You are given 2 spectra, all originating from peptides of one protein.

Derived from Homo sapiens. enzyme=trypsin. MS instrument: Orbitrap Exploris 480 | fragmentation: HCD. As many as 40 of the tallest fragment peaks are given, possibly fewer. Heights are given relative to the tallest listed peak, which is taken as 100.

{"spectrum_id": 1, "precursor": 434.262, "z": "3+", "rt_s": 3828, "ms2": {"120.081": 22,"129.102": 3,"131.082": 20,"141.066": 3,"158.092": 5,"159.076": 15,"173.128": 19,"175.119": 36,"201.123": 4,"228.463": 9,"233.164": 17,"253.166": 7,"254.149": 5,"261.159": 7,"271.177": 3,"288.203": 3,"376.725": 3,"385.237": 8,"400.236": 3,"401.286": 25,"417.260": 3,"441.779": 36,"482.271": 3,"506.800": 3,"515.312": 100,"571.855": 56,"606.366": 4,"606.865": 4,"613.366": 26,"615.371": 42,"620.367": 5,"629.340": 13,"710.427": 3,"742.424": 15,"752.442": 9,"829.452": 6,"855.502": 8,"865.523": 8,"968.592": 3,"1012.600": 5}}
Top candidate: ASLFIRPDILR, probability 99%
Fragment matches: 175.119 is y1, 288.203 is y2, 401.286 is y3, 613.366 is y5, 385.237 is y6²⁺, 441.779 is y7²⁺, 515.312 is y8²⁺, 571.855 is y9²⁺, 615.371 is y10²⁺, 159.076 is b2, 158.092 is y1-NH3, 271.177 is y2-NH3, 752.442 is y6-NH3, 376.725 is y6-NH3²⁺, 865.523 is y7-NH3, 1012.600 is y8-NH3, 506.800 is y8-NH3²⁺, 606.366 is y10-H2O²⁺, 141.066 is b2-H2O, 254.149 is b3-H2O, 131.082 is a2, 173.128 is int SL-CO, 201.123 is int SL, 233.164 is int LF-CO, 261.159 is int LF, 417.260 is int FIR, 482.271 is int IRPD, 120.081 is immonium F, 606.865 is y10-H2O²⁺ isotope

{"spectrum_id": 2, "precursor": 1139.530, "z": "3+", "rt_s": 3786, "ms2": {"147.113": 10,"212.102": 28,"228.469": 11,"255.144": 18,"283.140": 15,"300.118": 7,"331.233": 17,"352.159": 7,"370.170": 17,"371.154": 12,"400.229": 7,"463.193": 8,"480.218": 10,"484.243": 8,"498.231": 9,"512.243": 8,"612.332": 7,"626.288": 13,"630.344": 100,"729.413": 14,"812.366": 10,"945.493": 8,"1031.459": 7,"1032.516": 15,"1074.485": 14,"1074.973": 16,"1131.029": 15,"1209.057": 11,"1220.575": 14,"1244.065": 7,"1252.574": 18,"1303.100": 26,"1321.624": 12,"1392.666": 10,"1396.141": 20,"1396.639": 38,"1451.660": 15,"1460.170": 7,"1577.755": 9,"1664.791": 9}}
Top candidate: GGPASQQWTSGVLSSGDHSGQATGMSSEVPSDALK, probability 99%
Fragment matches: 147.113 is y1, 331.233 is y3, 630.344 is y6, 729.413 is y7, 945.493 is y9, 1032.516 is y10, 1220.575 is y12, 1321.624 is y13, 1392.666 is y14, 1577.755 is y16, 1664.791 is y17, 1074.485 is y22²⁺, 1131.029 is y23²⁺, 1209.057 is y25²⁺, 1252.574 is y26²⁺, 1303.100 is y27²⁺, 1396.141 is y28²⁺, 1460.170 is y29²⁺, 212.102 is b3, 283.140 is b4, 370.170 is b5, 498.231 is b6, 626.288 is b7, 812.366 is b8, 612.332 is y6-H2O, 1244.065 is y26-NH3²⁺, 1451.660 is y29-NH3²⁺, 352.159 is b5-H2O, 480.218 is b6-H2O, 255.144 is a4, 300.118 is int PSD, 371.154 is int PSDA, 512.243 is int PASQQ, 1396.639 is y28²⁺ isotope

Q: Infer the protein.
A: Zinc finger protein 536 (ZNF536, O15090).

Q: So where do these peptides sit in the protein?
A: ASLFIRPDILR (829-839), GGPASQQWTSGVLSSGDHSGQATGMSSEVPSDALK (852-886).

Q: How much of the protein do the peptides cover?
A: 46 of 1300 residues covered (4%).